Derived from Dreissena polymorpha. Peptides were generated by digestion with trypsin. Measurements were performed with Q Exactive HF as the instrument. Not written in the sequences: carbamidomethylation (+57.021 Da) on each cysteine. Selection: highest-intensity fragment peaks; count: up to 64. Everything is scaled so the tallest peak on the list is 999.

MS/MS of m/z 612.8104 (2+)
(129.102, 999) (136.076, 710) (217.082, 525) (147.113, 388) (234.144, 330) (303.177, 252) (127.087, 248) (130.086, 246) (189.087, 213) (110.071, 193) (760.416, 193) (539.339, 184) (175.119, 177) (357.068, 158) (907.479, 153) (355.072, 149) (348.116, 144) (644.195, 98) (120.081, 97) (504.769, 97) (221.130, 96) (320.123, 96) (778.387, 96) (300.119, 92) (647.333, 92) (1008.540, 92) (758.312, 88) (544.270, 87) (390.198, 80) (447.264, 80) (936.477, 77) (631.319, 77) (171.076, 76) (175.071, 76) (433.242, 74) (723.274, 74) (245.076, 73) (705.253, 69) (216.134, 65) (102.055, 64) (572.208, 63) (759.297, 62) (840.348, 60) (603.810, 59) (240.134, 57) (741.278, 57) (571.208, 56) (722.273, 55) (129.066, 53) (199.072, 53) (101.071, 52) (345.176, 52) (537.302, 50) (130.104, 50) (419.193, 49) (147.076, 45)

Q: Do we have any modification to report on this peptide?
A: No, nothing to report.

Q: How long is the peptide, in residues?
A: The peptide is 10 residues long.

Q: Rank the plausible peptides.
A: SETFLEKNEK
Assignment confidence: 99%
Other contenders: -

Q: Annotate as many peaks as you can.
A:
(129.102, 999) [y1-H2O] (136.076, 710) [n/a] (217.082, 525) [b2] (147.113, 388) [y1] (234.144, 330) [n/a] (303.177, 252) [n/a] (127.087, 248) [n/a] (130.086, 246) [y1-NH3] (189.087, 213) [a2] (110.071, 193) [n/a] (760.416, 193) [y6] (539.339, 184) [n/a] (175.119, 177) [n/a] (357.068, 158) [n/a] (907.479, 153) [y7] (355.072, 149) [n/a] (348.116, 144) [n/a] (644.195, 98) [n/a] (120.081, 97) [Imm-F] (504.769, 97) [y8++] (221.130, 96) [n/a] (320.123, 96) [n/a] (778.387, 96) [n/a] (300.119, 92) [b3-H2O] (647.333, 92) [y5] (1008.540, 92) [y8] (758.312, 88) [n/a] (544.270, 87) [n/a] (390.198, 80) [y3] (447.264, 80) [n/a] (936.477, 77) [n/a] (631.319, 77) [n/a] (171.076, 76) [n/a] (175.071, 76) [n/a] (433.242, 74) [n/a] (723.274, 74) [n/a] (245.076, 73) [n/a] (705.253, 69) [n/a] (216.134, 65) [n/a] (102.055, 64) [Imm-E] (572.208, 63) [n/a] (759.297, 62) [n/a] (840.348, 60) [n/a] (603.810, 59) [prec-H2O++] (240.134, 57) [n/a] (741.278, 57) [n/a] (571.208, 56) [n/a] (722.273, 55) [n/a] (129.066, 53) [n/a] (199.072, 53) [b2-H2O] (101.071, 52) [n/a] (345.176, 52) [n/a] (537.302, 50) [n/a] (130.104, 50) [y1-H2O isotope] (419.193, 49) [n/a] (147.076, 45) [n/a]

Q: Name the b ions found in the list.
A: b2.

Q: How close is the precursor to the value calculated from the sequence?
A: Expected m/z 612.8090; deviation +2.3 ppm.

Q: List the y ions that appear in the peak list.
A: y1, y3, y5, y6, y7 and y8.